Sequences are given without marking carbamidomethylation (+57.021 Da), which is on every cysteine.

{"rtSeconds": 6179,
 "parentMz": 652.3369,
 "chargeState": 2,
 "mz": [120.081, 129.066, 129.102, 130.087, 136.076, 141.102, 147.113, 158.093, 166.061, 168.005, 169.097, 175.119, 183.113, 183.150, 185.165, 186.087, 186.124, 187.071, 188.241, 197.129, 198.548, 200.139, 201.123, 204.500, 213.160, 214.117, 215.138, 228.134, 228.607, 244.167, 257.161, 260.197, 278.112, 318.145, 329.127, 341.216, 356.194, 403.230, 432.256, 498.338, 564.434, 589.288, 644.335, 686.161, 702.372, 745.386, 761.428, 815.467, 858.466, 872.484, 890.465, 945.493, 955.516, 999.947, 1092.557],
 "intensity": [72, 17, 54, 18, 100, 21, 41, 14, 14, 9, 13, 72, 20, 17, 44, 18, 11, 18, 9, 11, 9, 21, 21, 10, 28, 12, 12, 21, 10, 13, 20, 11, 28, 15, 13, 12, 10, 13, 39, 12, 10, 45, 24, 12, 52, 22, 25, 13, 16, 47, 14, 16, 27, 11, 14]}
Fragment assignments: y1+ 175.119; y3+ 403.230; y5+ 589.288; y6+ 702.372; y7+ 815.467; y8+ 872.484; b2+ 129.066; b3+ 186.087; y9-CH4SO+ 955.516; a3+ 158.093; int. GGV 214.117; int. M(ox)GI 318.145; int. GILG 341.216
Top hit: AGGVM(ox)GILGELDR
Estimated probability: 99%
PTMs: oxidation on M5; Chemical formula: C54H94N16O19S; Monoisotopic mass: 1302.6602 Da; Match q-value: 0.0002; Source protein: Dihydroxy-acid dehydratase (ilvD, B4F1U3); Residues: 329-341; Observed mass: 1302.659 Da; Order not fixed by the main ion series: A1-G2, V4-M5, G9-E10, L11-D12
Probably co-isolated: LVFSITPDASVR (2+, m/z 652.86): b2+ 213.160; y4+ 432.256; y6+ 644.335; y7+ 745.386; y8+ 858.466

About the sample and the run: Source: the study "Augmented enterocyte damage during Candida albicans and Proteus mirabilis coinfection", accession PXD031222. The study's record names Candida albicans and Proteus mirabilis HI4320. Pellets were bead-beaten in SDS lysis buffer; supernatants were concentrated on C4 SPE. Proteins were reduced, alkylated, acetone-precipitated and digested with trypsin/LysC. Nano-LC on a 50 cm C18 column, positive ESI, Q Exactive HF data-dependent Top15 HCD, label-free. The sample: strain: HI4320; medium: KBM cell culture medium; treatment: none (unconditioned medium); time: 5 h. The proteins underwent trypsin digestion. The spectra were recorded on Q Exactive HF.